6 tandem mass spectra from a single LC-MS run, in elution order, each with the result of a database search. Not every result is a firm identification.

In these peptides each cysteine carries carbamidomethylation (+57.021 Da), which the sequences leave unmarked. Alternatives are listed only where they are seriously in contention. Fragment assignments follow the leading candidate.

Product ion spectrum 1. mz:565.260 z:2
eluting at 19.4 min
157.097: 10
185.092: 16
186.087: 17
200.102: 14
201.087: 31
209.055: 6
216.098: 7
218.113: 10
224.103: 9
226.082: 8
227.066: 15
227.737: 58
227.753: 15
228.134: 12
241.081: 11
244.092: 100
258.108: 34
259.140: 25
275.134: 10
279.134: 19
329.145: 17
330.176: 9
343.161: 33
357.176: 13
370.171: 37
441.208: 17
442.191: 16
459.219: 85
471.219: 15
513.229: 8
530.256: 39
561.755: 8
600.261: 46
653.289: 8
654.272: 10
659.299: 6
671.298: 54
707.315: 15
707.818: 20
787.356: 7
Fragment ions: y2 +QA 218.113 | y3 +G 275.134 | y5 +PS 459.219 | y6 +A 530.256 | y7 +E 659.299 | y8 +Q 787.356 | b2 +DQ 244.092 | b3 +V 343.161 | b4 +Q 471.219 | b5 +E 600.261 | b6 +A 671.298 | y2-H2O 200.102 | y2-NH3 201.087 | y3-NH3 258.108 | y5-H2O 441.208 | y5-NH3 442.191 | y6-NH3 513.229 | b2-H2O 226.082 | b2-NH3 227.066 | b6-H2O 653.289 | b6-NH3 654.272 | a2 216.098 | int(PS-CO) 157.097 | int(PS) 185.092 | int(GQ) 186.087 | int(QV) 228.134 | int(QEA) 329.145 | int(VQE) 357.176 | int(PSGQ) 370.171
Candidate sequences:
1. DQVQEAPSGQA (99%)
Mods: none
Intensity explained: 78%

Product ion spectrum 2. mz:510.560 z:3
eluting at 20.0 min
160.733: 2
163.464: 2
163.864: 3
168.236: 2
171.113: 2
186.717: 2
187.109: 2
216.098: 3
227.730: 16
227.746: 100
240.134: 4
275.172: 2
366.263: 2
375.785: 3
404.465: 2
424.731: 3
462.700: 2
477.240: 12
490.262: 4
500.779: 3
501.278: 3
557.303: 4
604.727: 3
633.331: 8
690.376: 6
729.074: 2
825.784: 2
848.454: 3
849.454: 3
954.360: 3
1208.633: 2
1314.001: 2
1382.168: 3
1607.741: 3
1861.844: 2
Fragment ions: y4 477.240 | y6 +GV 633.331 | b9 954.360
Candidate sequences:
1. YQSSQGDMGVSQSR (60%)

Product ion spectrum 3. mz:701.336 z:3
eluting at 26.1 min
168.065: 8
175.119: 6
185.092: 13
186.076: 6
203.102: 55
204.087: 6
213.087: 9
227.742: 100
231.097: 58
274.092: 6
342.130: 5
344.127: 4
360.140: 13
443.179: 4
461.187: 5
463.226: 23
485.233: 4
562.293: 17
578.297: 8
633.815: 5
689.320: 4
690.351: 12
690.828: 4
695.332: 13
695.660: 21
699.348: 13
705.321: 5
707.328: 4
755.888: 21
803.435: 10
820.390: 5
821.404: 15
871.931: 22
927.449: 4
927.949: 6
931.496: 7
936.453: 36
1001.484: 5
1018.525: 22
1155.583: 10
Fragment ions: y1 +R 175.119 | y4 +SSN 463.226 | y5 +V 562.293 | y6 +Q 690.351 | y7 +L 803.435 | y8 +Q 931.496 | y9 +S 1018.525 | y10 +H 1155.583 | y10^2 578.297 | y12^2 +NQ 699.348 | y13^2 +L 755.888 | y14^2 +M 821.404 | y15^2 +T 871.931 | y16^2 +E 936.453 | b2 +TE 231.097 | b3 +E 360.140 | b4 +T 461.187 | b14^2 820.390 | y11-NH3^2 633.815 | y12-NH3^2 690.828 | y16-H2O^2 927.449 | y16-NH3^2 927.949 | b2-H2O 213.087 | b3-H2O 342.130 | b4-H2O 443.179 | a2 203.102 | precursor-H2O^3 695.332 | precursor-NH3^3 695.660
Candidate sequences:
1. TEETMLNQHSQLQVSSNR (99%)
Mods: none
Intensity explained: 72%

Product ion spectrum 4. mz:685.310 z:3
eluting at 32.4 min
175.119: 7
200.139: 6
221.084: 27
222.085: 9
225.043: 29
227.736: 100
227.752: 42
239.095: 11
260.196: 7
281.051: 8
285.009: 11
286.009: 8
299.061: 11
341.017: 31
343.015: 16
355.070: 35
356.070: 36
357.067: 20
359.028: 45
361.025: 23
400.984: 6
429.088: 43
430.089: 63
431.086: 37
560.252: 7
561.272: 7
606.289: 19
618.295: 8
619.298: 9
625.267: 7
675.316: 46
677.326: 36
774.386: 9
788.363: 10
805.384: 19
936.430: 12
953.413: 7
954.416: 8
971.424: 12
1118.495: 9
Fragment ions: y2 +LK 260.196 | y5 +GCE 606.289 | y6 +A 677.326 | y7 +Q 805.384 | y8 +M 936.430 | b9 971.424 | b10 +F 1118.495 | b11^2 +M 625.267 | b17^2 954.416 | y7-NH3 788.363 | b9-H2O 953.413
Candidate sequences:
1. ISSAHDCISFMQAGCELK (90%)
Mods: only the fixed ones
Intensity explained: 17%
Probable co-eluting peptide: QTTAAAAATFSEQVGGGSGGAGR (3+), giving y1 175.119 | y7 561.272 | y8 618.295 | y9 675.316 | y10 774.386

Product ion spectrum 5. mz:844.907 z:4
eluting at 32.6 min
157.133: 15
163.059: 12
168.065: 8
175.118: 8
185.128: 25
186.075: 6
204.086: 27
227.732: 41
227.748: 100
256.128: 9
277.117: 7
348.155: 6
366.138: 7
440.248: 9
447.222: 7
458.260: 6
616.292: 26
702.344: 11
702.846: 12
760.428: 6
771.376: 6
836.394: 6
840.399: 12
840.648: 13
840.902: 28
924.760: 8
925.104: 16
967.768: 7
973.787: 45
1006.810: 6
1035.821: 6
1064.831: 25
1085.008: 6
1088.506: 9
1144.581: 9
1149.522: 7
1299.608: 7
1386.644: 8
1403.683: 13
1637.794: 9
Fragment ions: y1 +R 175.118 | y7 760.428 | y16 1403.683 | y16^2 702.344 | y18 +PH 1637.794 | y26^2 1299.608 | y28^2 +SS 1386.644 | y28^3 924.760 | y29^3 +F 973.787 | y30^3 +V 1006.810 | y31^3 +S 1035.821 | y32^3 +S 1064.831 | y33^3 +A 1088.506 | b2 +LA 185.128 | b5 +SSV 458.260 | b5-H2O 440.248 | a2 157.133 | precursor-H2O^4 840.399 | precursor-NH3^4 840.648 | y16^2 isotope 702.846 | precursor-NH3^4 isotope 840.902
Candidate sequences:
1. LASSVFSSSTLETEHYPHPGGGGSSGSSGSLIQR (90%)
Mods: none
Intensity explained: 47%

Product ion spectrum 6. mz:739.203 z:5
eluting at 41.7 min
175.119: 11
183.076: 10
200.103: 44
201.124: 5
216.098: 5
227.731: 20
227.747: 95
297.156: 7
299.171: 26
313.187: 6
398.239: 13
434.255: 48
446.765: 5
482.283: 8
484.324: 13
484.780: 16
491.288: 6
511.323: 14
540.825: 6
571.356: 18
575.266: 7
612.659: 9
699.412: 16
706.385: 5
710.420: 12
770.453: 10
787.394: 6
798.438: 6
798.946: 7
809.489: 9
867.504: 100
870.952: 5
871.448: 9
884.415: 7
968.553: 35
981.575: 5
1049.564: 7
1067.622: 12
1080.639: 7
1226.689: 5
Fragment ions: y1 +R 175.119 | y4 +PVL 484.324 | y5 +S 571.356 | y6 +Q 699.412 | y7 +A 770.453 | y8 +P 867.504 | y8^2 434.255 | y9 +T 968.553 | y9^2 484.780 | y10 +V 1067.622 | b2 +AQ 200.103 | b3 +V 299.171 | b4 +V 398.239 | b5 +L 511.323 | b7 +QA 710.420 | b8 +V 809.489 | b10 +TA 981.575 | b11 +V 1080.639 | b2-NH3 183.076 | int(VT) 201.124 | int(NT) 216.098 | int(PAQ) 297.156 | int(LQA) 313.187
Candidate sequences:
1. AQVVLQAVTAVQTANTPLSGTTVSESAVTPAQSPVLR (90%)
Mods: none
Intensity explained: 67%

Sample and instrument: Digestion: trypsin. Spectra were acquired by HCD fragmentation.